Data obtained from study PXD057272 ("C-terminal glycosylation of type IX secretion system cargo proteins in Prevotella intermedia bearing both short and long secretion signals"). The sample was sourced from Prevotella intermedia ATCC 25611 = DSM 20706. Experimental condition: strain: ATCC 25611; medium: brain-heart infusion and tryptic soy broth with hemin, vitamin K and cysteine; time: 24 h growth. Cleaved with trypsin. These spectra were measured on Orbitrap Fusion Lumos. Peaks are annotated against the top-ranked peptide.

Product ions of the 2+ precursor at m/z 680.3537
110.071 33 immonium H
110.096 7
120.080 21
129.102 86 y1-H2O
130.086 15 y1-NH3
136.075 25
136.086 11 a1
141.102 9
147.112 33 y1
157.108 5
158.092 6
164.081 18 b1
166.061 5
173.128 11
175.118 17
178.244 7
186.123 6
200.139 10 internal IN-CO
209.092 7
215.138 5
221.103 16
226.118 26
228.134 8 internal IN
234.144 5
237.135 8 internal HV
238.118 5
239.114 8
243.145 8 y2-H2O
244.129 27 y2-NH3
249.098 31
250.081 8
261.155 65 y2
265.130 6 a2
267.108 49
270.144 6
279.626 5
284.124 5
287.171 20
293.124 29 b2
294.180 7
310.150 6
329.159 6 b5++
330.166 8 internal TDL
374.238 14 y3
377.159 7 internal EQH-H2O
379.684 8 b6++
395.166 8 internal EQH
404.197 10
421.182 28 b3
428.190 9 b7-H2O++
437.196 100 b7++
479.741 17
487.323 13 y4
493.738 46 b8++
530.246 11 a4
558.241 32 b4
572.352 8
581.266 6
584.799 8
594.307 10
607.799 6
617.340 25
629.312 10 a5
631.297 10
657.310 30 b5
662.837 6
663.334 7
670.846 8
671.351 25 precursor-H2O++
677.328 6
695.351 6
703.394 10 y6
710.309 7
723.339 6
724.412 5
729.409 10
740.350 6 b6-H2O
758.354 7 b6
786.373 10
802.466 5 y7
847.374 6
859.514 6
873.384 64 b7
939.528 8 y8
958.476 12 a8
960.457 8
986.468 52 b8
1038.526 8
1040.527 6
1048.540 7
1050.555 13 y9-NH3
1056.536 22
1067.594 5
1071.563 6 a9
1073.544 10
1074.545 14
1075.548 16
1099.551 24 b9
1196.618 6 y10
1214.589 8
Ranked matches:
#1 (+26)-HEQHVTDLINK (strong)
PTMs: an acetaldehyde adduct on the N-terminus | Monoisotopic mass: 1358.6943 Da | Precursor error: -1.0 ppm | Cleavages seen: 10 of 10 | Precursor neutral mass: 1358.693 Da | Residues whose order the peaks leave open: none